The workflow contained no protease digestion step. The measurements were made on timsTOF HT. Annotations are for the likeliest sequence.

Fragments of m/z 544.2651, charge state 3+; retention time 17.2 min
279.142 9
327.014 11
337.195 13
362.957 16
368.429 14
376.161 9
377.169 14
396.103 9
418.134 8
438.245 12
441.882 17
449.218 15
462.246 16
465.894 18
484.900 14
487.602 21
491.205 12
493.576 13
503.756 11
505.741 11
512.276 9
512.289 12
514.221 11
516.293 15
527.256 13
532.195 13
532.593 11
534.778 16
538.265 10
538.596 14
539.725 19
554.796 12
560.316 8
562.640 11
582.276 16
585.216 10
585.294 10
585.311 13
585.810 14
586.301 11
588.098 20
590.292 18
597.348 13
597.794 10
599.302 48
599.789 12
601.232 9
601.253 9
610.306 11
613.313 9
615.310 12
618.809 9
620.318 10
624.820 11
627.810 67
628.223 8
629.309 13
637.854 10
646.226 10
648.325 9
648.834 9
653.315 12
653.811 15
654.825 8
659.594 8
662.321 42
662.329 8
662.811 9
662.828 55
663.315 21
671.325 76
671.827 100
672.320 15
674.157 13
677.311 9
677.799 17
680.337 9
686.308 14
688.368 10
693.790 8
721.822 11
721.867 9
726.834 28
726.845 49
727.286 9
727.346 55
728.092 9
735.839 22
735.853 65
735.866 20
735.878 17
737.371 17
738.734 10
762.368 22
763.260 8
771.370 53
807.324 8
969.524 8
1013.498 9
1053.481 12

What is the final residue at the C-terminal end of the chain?
Alanine, symbol A.

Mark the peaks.
377.169 y_4; 337.195 b_3 +HKA; 597.348 b_5 +FL; 534.778 b_9^2+; 599.302 b_10^2+ +E; 627.810 b_11^2+ +G; 671.325 b_12^2+ +S; 735.853 b_13^2+ +E; 771.370 b_14^2+ +A; 590.292 b_10-H2O^2+; 618.809 b_11-H2O^2+; 662.321 b_12-H2O^2+; 662.811 b_12-NH3^2+; 726.845 b_13-H2O^2+; 727.346 b_13-NH3^2+; 762.368 b_14-H2O^2+; 538.265 p-H2O^3+; 538.596 p-NH3^3+; 662.828 b_12-H2O^2+ isotope; 671.827 b_12^2+ isotope

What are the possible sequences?
HKAFLEVNEEGSEAA - 99%